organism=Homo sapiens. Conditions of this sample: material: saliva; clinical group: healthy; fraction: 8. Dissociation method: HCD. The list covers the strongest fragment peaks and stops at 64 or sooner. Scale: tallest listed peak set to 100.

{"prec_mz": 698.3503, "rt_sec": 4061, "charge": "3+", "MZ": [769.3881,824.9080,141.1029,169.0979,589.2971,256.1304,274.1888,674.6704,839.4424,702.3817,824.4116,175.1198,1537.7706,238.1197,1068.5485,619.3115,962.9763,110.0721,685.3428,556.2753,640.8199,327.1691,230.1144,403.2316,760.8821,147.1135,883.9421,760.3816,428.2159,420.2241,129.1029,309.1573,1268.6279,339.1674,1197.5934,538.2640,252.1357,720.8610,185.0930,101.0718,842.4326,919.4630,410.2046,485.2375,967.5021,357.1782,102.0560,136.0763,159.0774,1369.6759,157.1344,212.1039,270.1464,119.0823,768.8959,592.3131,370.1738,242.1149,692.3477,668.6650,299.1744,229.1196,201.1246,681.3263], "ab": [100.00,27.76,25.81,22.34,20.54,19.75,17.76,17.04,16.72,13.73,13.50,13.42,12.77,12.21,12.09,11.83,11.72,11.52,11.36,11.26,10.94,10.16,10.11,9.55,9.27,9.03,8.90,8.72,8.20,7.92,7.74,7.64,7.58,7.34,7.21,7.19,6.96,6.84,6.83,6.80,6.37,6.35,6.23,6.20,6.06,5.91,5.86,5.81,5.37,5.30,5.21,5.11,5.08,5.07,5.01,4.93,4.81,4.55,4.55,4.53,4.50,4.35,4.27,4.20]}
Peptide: APSATQPATAETQHIADQ[Deamidated]VR
Estimated confidence: 99%
Alternative assignments: none found
Mods: deamidation on Q18
Formula: C87H141N27O33
Share of listed intensity explained: 86%
Source protein: Cystatin-B (CSTB, P04080)
Species: Homo sapiens
Stretches of unproven order: A16-D17
Ion assignments:
- y14²⁺, 769.3881
- y15-NH3²⁺, 824.9080
- a2, 141.1029
- b2, 169.0979
- y5, 589.2971
- b3, 256.1304
- y2, 274.1888
- y19³⁺, 674.6704
- y7, 839.4424
- y6, 702.3817
- y15-H2O²⁺, 824.4116
- y1, 175.1198
- y14, 1537.7706
- b3-H2O, 238.1197
- y9, 1068.5485
- y18²⁺, 962.9763
- imm(H), 110.0721
- y12²⁺, 685.3428
- b6, 556.2753
- b4, 327.1691
- internal TQ, 230.1144
- y3, 403.2316
- y14-H2O²⁺ iso1, 760.8821
- y16²⁺, 883.9421
- y14-H2O²⁺, 760.3816
- b5, 428.2159
- y7²⁺, 420.2241
- b4-H2O, 309.1573
- y11, 1268.6279
- y10, 1197.5934
- b6-H2O, 538.2640
- internal PAT-H2O, 252.1357
- y13²⁺, 720.8610
- internal PS, 185.0930
- imm(Q), 101.0718
- y17²⁺, 919.4630
- b5-H2O, 410.2046
- internal PSATQ, 485.2375
- y8, 967.5021
- internal PSAT, 357.1782
- imm(E), 102.0560
- internal SA, 159.0774
- y12, 1369.6759
- internal TQ-H2O, 212.1039
- internal PAT, 270.1464
- precursor-H2O³⁺, 692.3477
- a4, 299.1744
- internal Q[Deamidated]V, 229.1196
- internal Q[Deamidated]V-CO, 201.1246